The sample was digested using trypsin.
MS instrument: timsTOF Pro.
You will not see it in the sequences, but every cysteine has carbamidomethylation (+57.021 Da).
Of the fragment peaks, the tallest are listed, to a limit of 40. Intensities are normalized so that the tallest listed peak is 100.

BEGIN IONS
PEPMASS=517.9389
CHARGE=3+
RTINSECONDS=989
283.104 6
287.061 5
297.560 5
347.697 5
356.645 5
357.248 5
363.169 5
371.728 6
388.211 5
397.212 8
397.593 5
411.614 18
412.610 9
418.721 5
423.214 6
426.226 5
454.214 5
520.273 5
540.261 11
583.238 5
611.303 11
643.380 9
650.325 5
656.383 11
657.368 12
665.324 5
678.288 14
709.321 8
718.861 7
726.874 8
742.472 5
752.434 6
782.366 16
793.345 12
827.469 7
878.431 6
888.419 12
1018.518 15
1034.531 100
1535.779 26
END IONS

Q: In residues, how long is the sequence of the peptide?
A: It contains 15 residues.

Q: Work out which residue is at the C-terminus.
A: Residue: arginine (R).

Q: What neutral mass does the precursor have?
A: Result 1550.795 Da; calc: (m/z − 1.00728) × 3.

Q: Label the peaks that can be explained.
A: 426.226 is y(3)+ +HNR | 540.261 is y(4)+ +N | 611.303 is y(5)+ +A | 363.169 is y(6)++ +N | 782.366 is y(7)+ +G | 726.874 is y(14)++ | 657.368 is b(7)+ | 827.469 is b(9)+ +IG | 878.431 is y(8)-NH3+ | 752.434 is b(8)-H2O+

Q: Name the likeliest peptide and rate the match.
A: VSIRGSGIGNANHNR, probability 0.99

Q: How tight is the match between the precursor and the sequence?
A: Error -5.0 ppm vs. calculated m/z 517.9415.

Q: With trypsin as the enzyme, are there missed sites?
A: 1 in total, after R4.

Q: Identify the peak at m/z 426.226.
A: m/z 426.226 represents y(3)+, namely the last 3 residues (HNR), charge 1+.

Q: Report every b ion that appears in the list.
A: b7 and b9.